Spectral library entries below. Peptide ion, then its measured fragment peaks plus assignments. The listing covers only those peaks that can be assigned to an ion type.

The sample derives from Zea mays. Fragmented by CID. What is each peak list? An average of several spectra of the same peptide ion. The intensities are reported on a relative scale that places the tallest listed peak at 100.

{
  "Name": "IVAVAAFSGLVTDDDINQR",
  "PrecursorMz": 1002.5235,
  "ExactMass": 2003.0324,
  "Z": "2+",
  "ms2": [[284.192, 23, "b_3"], [341.213, 26, "int VAVA"], [355.263, 23, "a_4"], [383.257, 38, "b_4"], [417.213, 38, "y_3"], [497.335, 24, "a_6"], [525.334, 76, "b_6"], [530.295, 15, "y_4"], [645.323, 14, "y_5"], [672.399, 55, "b_7"], [741.416, 43, "b_8-18"], [742.430, 15, "b_8-18 isotope"], [759.428, 36, "b_8"], [760.358, 22, "y_6"], [798.435, 8, "b_9-18"], [875.370, 31, "y_7"], [929.541, 55, "b_10"], [976.418, 100, "y_8"], [1028.597, 28, "b_11"], [1029.614, 14, "b_11 isotope"], [1075.487, 73, "y_9"], [1245.591, 48, "y_11"], [1332.627, 43, "y_12"], [1333.621, 46, "y_12 isotope"], [1621.764, 14, "y_15"]]
}
Confidence: firm

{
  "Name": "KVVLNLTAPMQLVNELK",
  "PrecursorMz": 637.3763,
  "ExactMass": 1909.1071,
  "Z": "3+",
  "ms2": [[357.155, 14, "int PMQ"], [375.745, 15, "b_7-18^2"], [411.262, 18, "b_8-18^2"], [411.755, 9, "b_8-17^2"], [440.310, 9, "b_4"], [468.791, 11, "b_9^2"], [486.245, 8, "y_4-17"], [536.287, 85, "y_9^2"], [537.334, 14, "b_5-17"], [554.357, 38, "b_5"], [602.338, 29, "y_5"], [667.442, 12, "b_6"], [715.422, 85, "y_6"], [768.484, 32, "b_7"], [821.511, 25, "b_8-18"], [822.505, 27, "b_8-17"], [826.449, 10, "y_7-17"], [839.525, 100, "b_8"], [843.477, 41, "y_7"], [974.526, 27, "y_8"], [1071.565, 59, "y_9"]]
}
Confidence: firm